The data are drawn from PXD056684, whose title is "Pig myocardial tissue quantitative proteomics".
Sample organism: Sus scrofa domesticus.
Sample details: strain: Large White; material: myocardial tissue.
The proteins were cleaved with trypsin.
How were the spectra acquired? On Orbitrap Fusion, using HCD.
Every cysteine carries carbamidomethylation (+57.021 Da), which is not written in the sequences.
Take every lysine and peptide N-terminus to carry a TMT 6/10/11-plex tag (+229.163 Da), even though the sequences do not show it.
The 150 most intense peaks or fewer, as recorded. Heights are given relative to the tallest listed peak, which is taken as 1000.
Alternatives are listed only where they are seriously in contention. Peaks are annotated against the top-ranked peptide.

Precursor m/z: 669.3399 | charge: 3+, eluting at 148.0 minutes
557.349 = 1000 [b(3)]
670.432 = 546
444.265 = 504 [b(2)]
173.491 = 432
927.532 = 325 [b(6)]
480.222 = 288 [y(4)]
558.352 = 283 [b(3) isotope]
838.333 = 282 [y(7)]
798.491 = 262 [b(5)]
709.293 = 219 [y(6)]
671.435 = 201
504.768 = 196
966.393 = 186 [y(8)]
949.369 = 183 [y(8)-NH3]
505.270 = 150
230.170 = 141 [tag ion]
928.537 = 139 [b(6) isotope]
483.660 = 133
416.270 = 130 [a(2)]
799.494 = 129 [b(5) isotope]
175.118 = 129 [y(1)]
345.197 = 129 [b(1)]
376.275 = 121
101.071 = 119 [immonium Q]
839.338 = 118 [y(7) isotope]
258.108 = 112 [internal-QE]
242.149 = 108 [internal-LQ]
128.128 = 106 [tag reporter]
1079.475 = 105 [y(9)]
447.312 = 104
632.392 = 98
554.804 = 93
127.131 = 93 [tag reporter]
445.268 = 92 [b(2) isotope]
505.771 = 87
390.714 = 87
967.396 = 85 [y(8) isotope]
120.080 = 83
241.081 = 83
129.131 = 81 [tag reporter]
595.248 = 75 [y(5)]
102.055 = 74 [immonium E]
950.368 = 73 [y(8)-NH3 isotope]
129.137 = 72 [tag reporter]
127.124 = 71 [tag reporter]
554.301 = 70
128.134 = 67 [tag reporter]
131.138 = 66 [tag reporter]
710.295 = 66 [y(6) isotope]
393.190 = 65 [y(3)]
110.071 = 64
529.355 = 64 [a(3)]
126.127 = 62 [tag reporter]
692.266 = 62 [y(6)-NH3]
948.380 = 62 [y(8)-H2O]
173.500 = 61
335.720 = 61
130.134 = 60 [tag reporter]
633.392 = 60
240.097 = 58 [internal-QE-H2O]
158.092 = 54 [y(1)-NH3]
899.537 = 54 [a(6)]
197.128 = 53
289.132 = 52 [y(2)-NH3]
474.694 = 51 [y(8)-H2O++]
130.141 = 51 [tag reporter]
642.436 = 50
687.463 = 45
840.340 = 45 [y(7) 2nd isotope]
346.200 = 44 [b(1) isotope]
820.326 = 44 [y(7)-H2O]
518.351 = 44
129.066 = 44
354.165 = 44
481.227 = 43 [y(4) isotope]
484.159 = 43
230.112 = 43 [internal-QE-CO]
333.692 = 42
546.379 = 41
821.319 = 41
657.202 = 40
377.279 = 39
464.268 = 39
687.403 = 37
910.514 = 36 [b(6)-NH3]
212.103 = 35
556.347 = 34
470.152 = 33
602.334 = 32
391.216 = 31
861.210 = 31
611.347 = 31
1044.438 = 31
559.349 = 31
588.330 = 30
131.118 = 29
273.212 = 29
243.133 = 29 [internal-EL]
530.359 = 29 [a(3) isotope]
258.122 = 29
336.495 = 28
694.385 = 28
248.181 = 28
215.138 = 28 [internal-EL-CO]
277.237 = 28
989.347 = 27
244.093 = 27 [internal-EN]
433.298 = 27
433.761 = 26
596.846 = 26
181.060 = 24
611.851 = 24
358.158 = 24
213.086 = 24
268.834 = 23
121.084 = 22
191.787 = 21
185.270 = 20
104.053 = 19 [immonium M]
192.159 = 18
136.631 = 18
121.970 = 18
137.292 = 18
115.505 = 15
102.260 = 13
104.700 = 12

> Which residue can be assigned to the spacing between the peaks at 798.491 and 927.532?
The peaks are 129.041 apart, matching glutamate (E) with residue mass 129.043.

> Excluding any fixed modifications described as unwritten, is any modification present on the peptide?
No reportable modification.

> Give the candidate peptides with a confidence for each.
DVILQELQENDSSMR (prob. 99%)

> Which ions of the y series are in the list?
y1, y3, y4, y5, y6, y7, y8 and y9.

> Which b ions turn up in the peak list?
b1, b2, b3, b5 and b6.

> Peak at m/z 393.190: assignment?
Ion y(3) is the peak at m/z 393.190: the last 3 residues (SMR), charge 1+.